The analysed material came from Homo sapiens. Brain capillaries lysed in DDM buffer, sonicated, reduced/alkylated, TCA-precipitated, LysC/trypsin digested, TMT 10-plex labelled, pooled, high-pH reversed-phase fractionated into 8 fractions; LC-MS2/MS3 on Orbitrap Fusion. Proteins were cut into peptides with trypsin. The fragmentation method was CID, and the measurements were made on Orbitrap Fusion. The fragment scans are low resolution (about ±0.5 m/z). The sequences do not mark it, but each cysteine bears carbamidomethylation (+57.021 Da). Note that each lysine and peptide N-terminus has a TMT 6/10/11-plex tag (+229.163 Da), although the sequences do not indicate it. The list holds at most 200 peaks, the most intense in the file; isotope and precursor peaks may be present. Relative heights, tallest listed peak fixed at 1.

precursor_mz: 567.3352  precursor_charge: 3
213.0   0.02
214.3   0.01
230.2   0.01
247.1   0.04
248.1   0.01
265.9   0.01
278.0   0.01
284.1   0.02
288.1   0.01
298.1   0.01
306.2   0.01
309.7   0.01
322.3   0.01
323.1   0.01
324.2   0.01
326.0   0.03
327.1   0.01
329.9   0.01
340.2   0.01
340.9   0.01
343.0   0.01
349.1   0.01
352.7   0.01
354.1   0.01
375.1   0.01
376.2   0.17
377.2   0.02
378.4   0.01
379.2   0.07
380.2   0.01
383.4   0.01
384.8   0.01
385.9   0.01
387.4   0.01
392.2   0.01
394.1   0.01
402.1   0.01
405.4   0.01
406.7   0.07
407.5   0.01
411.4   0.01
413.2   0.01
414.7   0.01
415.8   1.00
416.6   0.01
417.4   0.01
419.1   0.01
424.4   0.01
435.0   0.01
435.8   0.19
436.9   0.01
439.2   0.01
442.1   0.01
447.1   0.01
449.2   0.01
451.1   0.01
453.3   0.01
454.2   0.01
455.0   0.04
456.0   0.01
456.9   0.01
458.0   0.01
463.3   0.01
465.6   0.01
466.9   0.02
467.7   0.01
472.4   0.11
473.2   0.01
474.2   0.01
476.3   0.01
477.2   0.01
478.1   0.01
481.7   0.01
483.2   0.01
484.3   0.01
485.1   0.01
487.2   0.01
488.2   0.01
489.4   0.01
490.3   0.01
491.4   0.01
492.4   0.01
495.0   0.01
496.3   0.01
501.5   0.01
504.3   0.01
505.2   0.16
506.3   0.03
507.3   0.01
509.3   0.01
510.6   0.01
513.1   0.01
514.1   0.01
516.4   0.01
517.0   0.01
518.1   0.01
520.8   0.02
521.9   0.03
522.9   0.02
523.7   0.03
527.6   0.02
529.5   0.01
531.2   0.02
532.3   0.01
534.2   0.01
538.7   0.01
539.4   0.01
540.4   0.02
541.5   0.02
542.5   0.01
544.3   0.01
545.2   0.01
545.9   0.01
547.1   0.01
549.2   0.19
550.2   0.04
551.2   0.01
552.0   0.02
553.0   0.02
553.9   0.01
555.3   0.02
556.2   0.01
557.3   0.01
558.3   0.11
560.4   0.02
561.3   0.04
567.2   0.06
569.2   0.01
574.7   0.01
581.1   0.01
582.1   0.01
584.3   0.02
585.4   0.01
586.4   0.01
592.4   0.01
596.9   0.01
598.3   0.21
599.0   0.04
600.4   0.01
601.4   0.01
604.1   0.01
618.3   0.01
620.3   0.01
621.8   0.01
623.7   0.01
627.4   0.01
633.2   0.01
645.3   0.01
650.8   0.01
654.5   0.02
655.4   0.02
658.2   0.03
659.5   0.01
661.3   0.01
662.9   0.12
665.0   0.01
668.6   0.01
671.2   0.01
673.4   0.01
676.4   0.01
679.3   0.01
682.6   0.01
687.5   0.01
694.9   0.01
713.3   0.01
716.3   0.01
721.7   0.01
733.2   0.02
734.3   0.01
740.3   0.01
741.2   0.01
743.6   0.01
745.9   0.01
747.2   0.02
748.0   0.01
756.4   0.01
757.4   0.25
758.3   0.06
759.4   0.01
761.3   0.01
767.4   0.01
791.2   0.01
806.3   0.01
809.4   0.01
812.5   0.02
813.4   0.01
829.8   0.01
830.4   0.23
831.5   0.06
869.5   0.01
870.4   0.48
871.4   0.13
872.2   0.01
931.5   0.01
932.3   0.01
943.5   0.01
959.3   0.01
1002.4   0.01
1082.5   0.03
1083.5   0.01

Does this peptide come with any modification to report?
None.

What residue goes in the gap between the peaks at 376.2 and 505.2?
gap=129.0; residue=glutamate (E); residue mass=129.0

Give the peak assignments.
376.2 y1
377.2 y1 M+1
379.2 b5^2
406.7 y5-H2O^2
415.8 y5^2
435.8 b6^2
472.4 y6^2
505.2 y2
506.3 y2 M+1
521.9 y7^2
561.3 p-H2O^3
598.3 b9^2
658.2 b4
662.9 b10^2
757.4 b5
758.3 b5 M+1
830.4 y5
831.5 y5 M+1
870.4 b6
871.4 b6 M+1
1082.5 b8
1083.5 b8 M+1

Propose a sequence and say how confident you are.
EGELVLPDLEK
Est. probability: 0.99
Also possible: n/a

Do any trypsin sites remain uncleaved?
Zero missed sites.

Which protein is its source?
LIM domain only protein 7 (LMO7, Q8WWI1), residues 556 to 566.

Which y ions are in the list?
y1, y2, y5, y6 and y7.

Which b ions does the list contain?
b4, b5, b6, b8, b9 and b10.